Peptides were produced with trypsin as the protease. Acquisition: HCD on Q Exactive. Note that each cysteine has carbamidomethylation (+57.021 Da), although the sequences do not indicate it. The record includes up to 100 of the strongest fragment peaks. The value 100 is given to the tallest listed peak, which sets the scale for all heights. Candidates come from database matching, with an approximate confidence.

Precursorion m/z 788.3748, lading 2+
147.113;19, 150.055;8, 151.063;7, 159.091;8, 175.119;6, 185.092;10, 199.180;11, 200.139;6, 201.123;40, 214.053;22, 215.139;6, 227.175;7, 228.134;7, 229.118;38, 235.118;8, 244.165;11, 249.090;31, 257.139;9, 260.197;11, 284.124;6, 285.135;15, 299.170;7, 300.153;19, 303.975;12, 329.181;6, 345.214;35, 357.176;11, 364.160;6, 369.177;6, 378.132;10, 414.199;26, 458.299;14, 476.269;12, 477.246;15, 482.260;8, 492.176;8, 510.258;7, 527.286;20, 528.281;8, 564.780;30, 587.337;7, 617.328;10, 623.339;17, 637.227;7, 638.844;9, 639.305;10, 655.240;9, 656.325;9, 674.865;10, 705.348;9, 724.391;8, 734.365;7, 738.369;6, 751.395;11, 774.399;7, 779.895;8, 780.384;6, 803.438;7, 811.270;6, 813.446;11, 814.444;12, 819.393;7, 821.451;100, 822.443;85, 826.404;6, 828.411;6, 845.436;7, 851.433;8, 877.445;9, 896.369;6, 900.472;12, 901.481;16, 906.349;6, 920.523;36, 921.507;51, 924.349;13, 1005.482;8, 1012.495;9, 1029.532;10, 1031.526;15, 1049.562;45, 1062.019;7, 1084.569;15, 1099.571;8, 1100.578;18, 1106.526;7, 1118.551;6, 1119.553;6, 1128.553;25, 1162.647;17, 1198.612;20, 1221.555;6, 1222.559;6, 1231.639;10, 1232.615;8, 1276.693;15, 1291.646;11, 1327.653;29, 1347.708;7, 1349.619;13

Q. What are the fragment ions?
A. 147.113 (y1); 260.197 (y2); 476.269 (y4); 623.339 (y5); 751.395 (y6); 822.443 (y7); 921.507 (y8); 1084.569 (y9); 1198.612 (y10); 1327.653 (y11); 249.090 (b2); 378.132 (b3); 492.176 (b4); 655.240 (b5); 734.365 (y6-NH3); 185.092 (b2-CH4SO); 637.227 (b5-H2O); 299.170 (int(VAQ))

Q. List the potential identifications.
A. TM[Oxidation]ENYVAQFSEIK [almost certain, 99%]
Probable co-eluting peptide: DLANLEVPHELPTK, charge 2, m/z 788.42; its peaks: 229.118 (b2); 300.153 (b3); 345.214 (y3); 414.199 (b4); 458.299 (y4); 527.286 (b5); 587.337 (y5); 656.325 (b6); 821.451 (y7); 920.523 (y8); 1049.562 (y9); 1118.551 (b10); 1162.647 (y10); 1231.639 (b11); 1276.693 (y11)